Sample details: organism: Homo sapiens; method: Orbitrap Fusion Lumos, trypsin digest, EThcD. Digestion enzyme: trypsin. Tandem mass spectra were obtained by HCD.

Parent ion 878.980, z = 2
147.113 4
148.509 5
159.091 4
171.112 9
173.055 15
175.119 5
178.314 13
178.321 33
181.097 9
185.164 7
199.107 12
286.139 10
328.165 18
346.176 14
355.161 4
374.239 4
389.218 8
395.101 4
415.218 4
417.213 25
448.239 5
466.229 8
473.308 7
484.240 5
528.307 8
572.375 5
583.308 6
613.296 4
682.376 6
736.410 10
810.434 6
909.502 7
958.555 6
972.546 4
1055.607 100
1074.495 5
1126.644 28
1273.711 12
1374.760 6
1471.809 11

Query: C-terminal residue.
Lysine, written K.

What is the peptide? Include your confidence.
#1 (carb)-EIPTFAPGDTIVVQVK	0.90

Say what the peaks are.
- y_1, 147.113
- internal PT-28, 171.112
- b_1, 173.055
- internal PT-18, 181.097
- internal PT, 199.107
- b_2, 286.139
- internal PTF-18, 328.165
- internal PTF, 346.176
- y_3, 374.239
- internal PTFA, 417.213
- b_4-18, 466.229
- y_4, 473.308
- b_4, 484.240
- y_10^2+, 528.307
- y_5, 572.375
- internal PGDTIV, 583.308
- b_5-18, 613.296
- y_14^2+, 736.410
- y_9, 958.555
- y_10, 1055.607
- y_11, 1126.644
- y_12, 1273.711
- y_13, 1374.760
- y_14, 1471.809

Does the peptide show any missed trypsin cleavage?
The peptide contains none.

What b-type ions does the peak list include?
b1, b2 and b4.

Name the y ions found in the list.
y1, y3, y4, y5, y9, y10, y11, y12, y13 and y14.

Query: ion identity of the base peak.
The ion at m/z 1055.607 is y_10, corresponding to the last 10 residues (PGDTIVVQVK), charge 1+.